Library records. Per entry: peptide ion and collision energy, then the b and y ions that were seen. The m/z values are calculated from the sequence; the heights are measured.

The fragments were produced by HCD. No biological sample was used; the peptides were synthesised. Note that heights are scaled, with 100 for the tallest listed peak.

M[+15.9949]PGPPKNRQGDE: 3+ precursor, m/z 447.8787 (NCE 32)
148.06	42	y1
245.10	19	b2
263.09	9	y2
302.12	7	b3
320.11	1	y3
423.71	3	y7++
447.73	9	b8++
448.17	1	y4
472.23	26	y8++
496.22	2	b5
511.76	5	b9++
520.76	100	y9++
540.27	7	b10++
549.27	77	y10++
597.79	82	b11++
597.80	82	y11++
604.27	12	y5
718.31	43	y6
846.41	8	y7
894.46	2	b8
943.46	29	y8
1040.51	2	y9
1097.53	2	y10

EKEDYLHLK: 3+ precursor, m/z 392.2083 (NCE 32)
147.11	43	y1
199.13	32	y3++
255.67	7	y4++
258.14	7	b2
260.20	60	y2
337.21	21	y5++
387.19	5	b3
394.72	6	y6++
397.26	100	y3
458.21	1	b7++
459.24	2	y7++
502.21	5	b4
510.34	45	y4
514.76	4	b8++
523.29	2	y8++
665.28	3	b5
673.40	13	y5
778.36	1	b6
788.43	8	y6
917.47	2	y7

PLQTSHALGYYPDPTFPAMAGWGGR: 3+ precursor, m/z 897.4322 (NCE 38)
175.12	12	y1
211.14	10	b2
232.14	2	y2
289.16	7	y3
302.15	2	y6++
332.67	9	b6++
339.20	10	b3
368.19	9	b7++
424.73	2	b8++
440.25	3	b4
451.72	8	y9++
453.25	11	b9++
475.24	4	y4
525.25	5	y10++
527.28	3	b5
532.26	16	y5
534.78	3	b10++
603.30	18	y6
616.31	2	b11++
624.30	2	y12++
664.34	13	b6
730.34	4	y14++
734.34	17	y7
735.38	23	b7
805.38	17	y8
848.46	11	b8
902.43	100	y9
905.48	16	b9
1049.50	14	y10
1068.55	16	b10
1150.55	7	y11
1231.61	12	b11
1247.60	38	y12
1362.63	3	y13
1443.69	3	b13
1459.68	4	y14

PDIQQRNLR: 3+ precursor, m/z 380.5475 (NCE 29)
175.12	4	y1
213.09	6	b2
279.68	1	y4++
288.20	1	y2
326.17	1	b3
343.71	2	y5++
369.70	1	b6++
402.25	2	y3
407.74	7	y6++
426.72	1	b7++
454.23	1	b4
464.28	38	y7++
483.26	1	b8++
521.79	100	y8++

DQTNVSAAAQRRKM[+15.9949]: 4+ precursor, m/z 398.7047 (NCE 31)
166.05	3	y1
244.09	29	b2
292.83	2	y7+++
294.15	1	y2
316.51	2	y8+++
345.14	7	b3
345.52	2	y9+++
367.71	1	y5++
403.23	10	y6++
438.75	42	y7++
450.24	1	y12+++
450.25	1	y3
459.18	15	b4
474.26	88	y8++
517.78	100	y9++
558.25	11	b5
567.31	9	y10++
624.34	3	y11++

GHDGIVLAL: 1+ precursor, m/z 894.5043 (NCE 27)
195.09	8	b2
367.14	13	b4
480.22	60	b5
579.29	80	b6
692.37	88	b7
763.41	100	b8

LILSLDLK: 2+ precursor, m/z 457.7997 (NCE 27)
147.11	1	y1
227.18	28	b2
260.20	10	y2
340.26	1	b3
344.72	1	y6++
375.22	3	y3
401.26	1	y7++
427.29	1	b4
488.31	3	y4
575.34	18	y5
655.40	1	b6
688.42	100	y6
801.51	10	y7

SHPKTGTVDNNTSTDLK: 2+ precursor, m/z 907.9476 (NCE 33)
147.11	6	y1
225.10	67	b2
260.20	21	y2
322.15	3	b3
375.22	5	y3
747.38	4	y14++
778.35	15	b15++
795.90	100	y15++
892.44	12	y8
1007.46	11	y9
1264.60	13	y12
1365.65	20	y13
1590.80	18	y15

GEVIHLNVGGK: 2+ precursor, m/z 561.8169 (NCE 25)
147.11	25	y1
187.07	36	b2
204.13	13	y2
261.16	20	y3
286.14	87	b3
362.71	49	y7++
399.22	20	b4
419.25	58	y8++
468.78	54	y9++
474.27	25	y5
536.28	37	b5
587.35	46	y6
649.37	20	b6
724.41	100	y7
837.49	38	y8
862.48	11	b8
976.52	10	b10

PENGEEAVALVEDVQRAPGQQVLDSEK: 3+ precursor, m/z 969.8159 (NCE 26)
147.11	33	y1
227.10	94	b2
341.15	39	b3
363.19	62	y3
527.21	49	b5
656.25	22	b6
777.92	37	y14++
826.36	50	b8
835.43	33	y15++
868.93	24	b16++
949.48	81	y17++
1006.03	52	y18++
1041.54	100	y19++
1091.08	29	y20++
1100.56	27	y10
1126.60	52	y21++
1191.12	50	y22++
1284.15	33	y24++
1341.17	51	y25++

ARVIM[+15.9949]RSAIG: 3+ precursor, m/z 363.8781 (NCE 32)
189.12	6	y2
228.15	11	b2
327.21	16	b3
372.22	39	b6++
415.74	100	b7++
440.30	8	b4
451.26	99	b8++
503.29	2	y5
507.80	4	b9++
587.33	3	b5
650.33	2	y6
901.50	2	b8